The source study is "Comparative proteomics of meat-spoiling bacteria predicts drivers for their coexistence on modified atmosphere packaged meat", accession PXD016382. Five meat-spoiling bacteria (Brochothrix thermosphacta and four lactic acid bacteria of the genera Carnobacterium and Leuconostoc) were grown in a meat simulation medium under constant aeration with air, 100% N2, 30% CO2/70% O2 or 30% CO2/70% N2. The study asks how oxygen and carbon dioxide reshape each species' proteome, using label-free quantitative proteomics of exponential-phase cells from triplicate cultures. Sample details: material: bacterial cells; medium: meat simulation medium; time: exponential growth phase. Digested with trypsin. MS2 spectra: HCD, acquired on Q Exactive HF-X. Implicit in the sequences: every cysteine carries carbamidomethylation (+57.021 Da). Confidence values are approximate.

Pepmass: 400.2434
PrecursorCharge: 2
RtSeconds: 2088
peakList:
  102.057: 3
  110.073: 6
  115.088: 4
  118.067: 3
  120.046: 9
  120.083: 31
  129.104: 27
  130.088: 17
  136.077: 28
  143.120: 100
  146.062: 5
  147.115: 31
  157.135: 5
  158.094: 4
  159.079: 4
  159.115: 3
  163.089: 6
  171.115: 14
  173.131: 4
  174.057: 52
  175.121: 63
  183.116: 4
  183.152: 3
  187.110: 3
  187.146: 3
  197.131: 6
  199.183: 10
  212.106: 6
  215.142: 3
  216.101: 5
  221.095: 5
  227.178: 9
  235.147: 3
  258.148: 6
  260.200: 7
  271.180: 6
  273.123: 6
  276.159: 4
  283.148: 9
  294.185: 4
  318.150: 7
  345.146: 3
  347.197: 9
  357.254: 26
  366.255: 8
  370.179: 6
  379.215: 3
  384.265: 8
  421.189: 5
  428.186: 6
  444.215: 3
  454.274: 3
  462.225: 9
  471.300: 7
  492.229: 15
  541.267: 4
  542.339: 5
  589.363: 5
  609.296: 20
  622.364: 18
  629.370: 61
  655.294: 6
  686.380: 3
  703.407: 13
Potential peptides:
#1 GISANPLK - 0.99
Monoisotopic mass: 798.4600 Da
Precursor error: +15.4 ppm
Intensity explained: 41%
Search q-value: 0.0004
Neutral mass: 798.472 Da
Stretches of unproven order: G1-I2
Ion assignments: {"129.104": "y1-H2O", "130.088": "y1-NH3", "143.120": "a2", "147.115": "y1", "171.115": "b2", "258.148": "b3", "260.200": "y2", "273.123": "internal-SAN", "357.254": "y3", "370.179": "internal-SANP", "454.274": "y4-NH3", "471.300": "y4", "542.339": "y5", "629.370": "y6"}